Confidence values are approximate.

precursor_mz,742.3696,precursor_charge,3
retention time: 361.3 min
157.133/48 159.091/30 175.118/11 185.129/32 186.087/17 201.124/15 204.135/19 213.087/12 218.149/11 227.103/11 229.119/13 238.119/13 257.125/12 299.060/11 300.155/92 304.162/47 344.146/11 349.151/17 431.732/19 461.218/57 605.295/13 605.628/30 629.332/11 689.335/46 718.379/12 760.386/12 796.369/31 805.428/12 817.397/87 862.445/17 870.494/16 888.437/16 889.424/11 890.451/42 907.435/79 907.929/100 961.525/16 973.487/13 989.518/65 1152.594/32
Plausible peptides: {"LFRPDNFVYGQAGAGNNWAK": "99%"}
Chemical formula: C102H145N29O28
Mass error: +2.5 ppm
Cleavages seen: 10 of 19
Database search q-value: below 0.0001
Source protein: Tubulin beta chain (TRIADDRAFT_22309, B3RS67)
Residues: 87-106
Observed mass: 2224.087 Da
Order not shown by the fragments: L1-D5, N6-F7, G15-W18, A19-K20
Identified fragments:
157.133/48[n/a] 159.091/30[immonium W] 175.118/11[n/a] 185.129/32[n/a] 186.087/17[internal GAG] 201.124/15[y2-NH3] 204.135/19[n/a] 213.087/12[n/a] 218.149/11[y2] 227.103/11[n/a] 229.119/13[n/a] 238.119/13[n/a] 257.125/12[internal GQA] 299.060/11[n/a] 300.155/92[n/a] 304.162/47[n/a] 344.146/11[n/a] 349.151/17[internal YGQ] 431.732/19[n/a] 461.218/57[n/a] 605.295/13[b10++] 605.628/30[n/a] 629.332/11[b5] 689.335/46[y6] 718.379/12[n/a] 760.386/12[y7] 796.369/31[n/a] 805.428/12[n/a] 817.397/87[y8] 862.445/17[n/a] 870.494/16[n/a] 888.437/16[y9] 889.424/11[n/a] 890.451/42[b7] 907.435/79[n/a] 907.929/100[n/a] 961.525/16[a8] 973.487/13[n/a] 989.518/65[b8] 1152.594/32[b9]

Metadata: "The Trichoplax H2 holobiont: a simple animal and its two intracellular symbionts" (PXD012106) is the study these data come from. Origin (species): Trichoplax sp. H2. Recorded for this sample: material: whole animals. Enzyme: trypsin. The instrument in this experiment was Q Exactive; ions were fragmented by HCD.